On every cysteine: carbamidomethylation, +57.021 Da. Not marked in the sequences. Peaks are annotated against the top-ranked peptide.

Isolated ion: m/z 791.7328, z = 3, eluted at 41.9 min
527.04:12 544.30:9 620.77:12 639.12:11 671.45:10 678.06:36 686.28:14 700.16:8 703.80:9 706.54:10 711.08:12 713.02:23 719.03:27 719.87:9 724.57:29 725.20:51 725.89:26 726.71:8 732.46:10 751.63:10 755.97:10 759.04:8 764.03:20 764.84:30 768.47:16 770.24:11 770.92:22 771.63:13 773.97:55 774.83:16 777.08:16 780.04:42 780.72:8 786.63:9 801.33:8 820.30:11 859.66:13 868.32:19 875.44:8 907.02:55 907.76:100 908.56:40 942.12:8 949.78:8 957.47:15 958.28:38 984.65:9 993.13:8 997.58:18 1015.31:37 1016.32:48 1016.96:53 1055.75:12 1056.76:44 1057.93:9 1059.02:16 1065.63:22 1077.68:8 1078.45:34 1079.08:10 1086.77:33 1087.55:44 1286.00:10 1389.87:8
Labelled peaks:
y7+ 820.30
y17++ 1016.96
y17+++ 678.06
b7+ 770.24
b17++ 1015.31
b18++ +T 1065.63
b13-H2O++ 768.47
b16-H2O++ 942.12
y14++ or b15-H2O++ 868.32
Rank 1: EIVPSLMEKFEYSSIM[+15.9949]QTPK (very likely)
Monoisotopic mass: 2372.1644 Da | Precursor error: +5.1 ppm | Matched intensity: 16% | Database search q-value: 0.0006 | Neutral mass: 2372.177 Da

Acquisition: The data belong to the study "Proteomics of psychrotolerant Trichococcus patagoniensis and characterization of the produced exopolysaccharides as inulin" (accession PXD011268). organism=Trichococcus patagoniensis. Conditions of this sample: strain: DSM 18806T; material: cells; treatment: growth at 0 °C; extract: French press lysate, in-gel tryptic digest; fraction: gel slice d. enzyme=trypsin. Acquisition details: instrument LTQ Orbitrap, fragmentation CID. Expect fragment mass errors of up to 0.5 m/z.